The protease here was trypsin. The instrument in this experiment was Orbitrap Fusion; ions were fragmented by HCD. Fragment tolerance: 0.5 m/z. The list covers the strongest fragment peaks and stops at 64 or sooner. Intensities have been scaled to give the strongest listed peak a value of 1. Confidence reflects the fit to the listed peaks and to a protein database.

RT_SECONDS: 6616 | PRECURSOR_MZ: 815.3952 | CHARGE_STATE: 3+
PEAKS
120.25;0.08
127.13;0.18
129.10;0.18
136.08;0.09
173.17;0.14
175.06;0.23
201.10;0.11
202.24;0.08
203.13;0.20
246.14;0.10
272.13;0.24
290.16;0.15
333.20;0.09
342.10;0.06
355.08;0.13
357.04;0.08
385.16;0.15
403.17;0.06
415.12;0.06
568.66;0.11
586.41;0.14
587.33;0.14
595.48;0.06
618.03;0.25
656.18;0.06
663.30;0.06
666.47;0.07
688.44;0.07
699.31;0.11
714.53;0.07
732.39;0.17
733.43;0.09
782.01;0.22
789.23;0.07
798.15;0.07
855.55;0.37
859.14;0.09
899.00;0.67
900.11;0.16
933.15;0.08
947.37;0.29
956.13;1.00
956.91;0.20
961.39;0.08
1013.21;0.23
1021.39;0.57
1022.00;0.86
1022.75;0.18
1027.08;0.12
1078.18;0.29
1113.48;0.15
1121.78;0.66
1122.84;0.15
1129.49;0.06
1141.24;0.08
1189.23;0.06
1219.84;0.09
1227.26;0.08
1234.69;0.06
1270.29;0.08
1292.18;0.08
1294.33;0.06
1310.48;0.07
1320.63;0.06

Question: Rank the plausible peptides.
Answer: AMSIMNSFVNDVFERIAGEASR, probability 99%

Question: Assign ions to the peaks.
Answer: y17^2+ = 956.13, y16^2+ = 899.00, y20^2+ = 1121.78, y18^2+ = 1021.39, y15^2+ = 855.55, y19^2+ = 1078.18, y11^2+ = 618.03, b3-H2O = 272.13, y1 = 175.06, y14^2+ = 782.01, b2 = 203.13, y13^2+ = 732.39, b3 = 290.16, b4-H2O = 385.16, y10^2+ = 568.66, y3 = 333.20, imm. F = 120.25, y12-H2O^2+ = 666.47, b4 = 403.17, y11 = 1234.69

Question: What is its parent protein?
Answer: Histone H2B 1.1 (P02281), residues 59 to 80; it is shared, with other genes numbering 9.

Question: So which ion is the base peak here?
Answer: It is y17^2+ at m/z 956.13: the last 17 residues (NSFVNDVFERIAGEASR), charge 2+.